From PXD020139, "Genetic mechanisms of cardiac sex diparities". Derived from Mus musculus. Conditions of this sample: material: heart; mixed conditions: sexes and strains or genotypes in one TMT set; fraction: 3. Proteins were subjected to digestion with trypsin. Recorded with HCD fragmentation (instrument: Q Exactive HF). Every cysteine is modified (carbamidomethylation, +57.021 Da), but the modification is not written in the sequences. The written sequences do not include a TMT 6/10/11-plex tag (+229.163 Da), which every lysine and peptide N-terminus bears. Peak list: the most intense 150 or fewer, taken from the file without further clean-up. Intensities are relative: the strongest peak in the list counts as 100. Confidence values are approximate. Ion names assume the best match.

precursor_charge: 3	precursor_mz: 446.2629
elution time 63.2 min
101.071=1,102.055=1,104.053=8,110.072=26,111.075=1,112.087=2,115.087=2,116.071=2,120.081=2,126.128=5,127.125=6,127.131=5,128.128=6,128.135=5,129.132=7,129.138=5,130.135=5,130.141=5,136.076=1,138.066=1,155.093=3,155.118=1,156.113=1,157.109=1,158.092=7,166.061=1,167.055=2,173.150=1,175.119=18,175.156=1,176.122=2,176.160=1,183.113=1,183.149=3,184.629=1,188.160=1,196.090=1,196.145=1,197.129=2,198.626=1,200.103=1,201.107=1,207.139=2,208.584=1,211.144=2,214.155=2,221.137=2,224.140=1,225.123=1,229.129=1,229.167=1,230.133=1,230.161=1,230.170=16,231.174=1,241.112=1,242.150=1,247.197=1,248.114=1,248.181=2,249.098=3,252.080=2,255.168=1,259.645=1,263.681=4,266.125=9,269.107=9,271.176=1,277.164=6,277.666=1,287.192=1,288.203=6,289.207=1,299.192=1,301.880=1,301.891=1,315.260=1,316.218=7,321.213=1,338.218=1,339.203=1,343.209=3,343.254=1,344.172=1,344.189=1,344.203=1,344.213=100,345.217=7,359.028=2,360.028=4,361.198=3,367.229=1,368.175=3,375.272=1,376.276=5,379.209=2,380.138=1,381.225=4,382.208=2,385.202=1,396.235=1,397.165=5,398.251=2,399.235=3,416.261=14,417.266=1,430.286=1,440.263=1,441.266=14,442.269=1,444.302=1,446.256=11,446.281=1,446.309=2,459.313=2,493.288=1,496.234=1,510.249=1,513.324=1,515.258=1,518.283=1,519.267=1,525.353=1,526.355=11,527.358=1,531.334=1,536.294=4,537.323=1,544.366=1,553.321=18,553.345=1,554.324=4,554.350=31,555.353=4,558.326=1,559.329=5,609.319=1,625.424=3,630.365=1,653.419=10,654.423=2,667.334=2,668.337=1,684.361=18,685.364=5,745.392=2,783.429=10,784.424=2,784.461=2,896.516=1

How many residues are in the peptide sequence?
9 residues in total.

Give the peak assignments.
b1 (344.213), b3 (554.350), immonium H (110.072), y4 (553.321), y5 (684.361), y1 (175.119), tag ion (230.170), b2 (441.266), y3 (416.261), a3 (526.355), b4 (653.419), y6 (783.429), MH internal (269.107), HQ internal (266.125), immonium M (104.053), reporter (129.132), y1-NH3 (158.092), a1 (316.218), b1+i (345.217), y4^2 (277.164), reporter (128.128), y2 (288.203), reporter (127.125), reporter (130.135), reporter (129.138), reporter (127.131), MHQ internal (397.165), reporter (128.135), reporter (126.128), reporter (130.141), y5+i (685.364), b3+i (555.353), y4+i (554.324), y4-NH3 (536.294), y3-NH3 (399.235), a4 (625.424), VMH internal (368.175), PL-CO internal (183.149), b4+i (654.423), y3-H2O (398.251), immonium R-NH3 (112.087), HQL internal (379.209), b5 (784.461), y5-NH3 (667.334), QL-CO internal (214.155), PL internal (211.144), y1+i (176.122), a3+i (527.358), b2+i (442.269), VMHQ internal (496.234), MH-CO internal (241.112), MHQL internal (510.249), y3+i (417.266), y2-NH3 (271.176), y4^2+i (277.666), QL internal (242.150), y7 (896.516), immonium Q (101.071), tag ion+i (231.174), prec-H2O^3 (440.263), immonium H+i (111.075), y2+i (289.207), b3-NH3 (537.323), y1-H2O (157.109), y5-NH3+i (668.337)

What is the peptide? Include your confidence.
NPLVMHQLR (confidence 0.99)

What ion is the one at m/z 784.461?
The signal at m/z 784.461 is annotated b5: the first 5 residues (NPLVM), charge 1+.

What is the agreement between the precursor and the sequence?
We calculate m/z 446.2622, so the error is +1.5 ppm.

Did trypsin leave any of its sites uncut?
No missed cleavages.

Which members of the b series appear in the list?
b1, b2, b3, b4 and b5.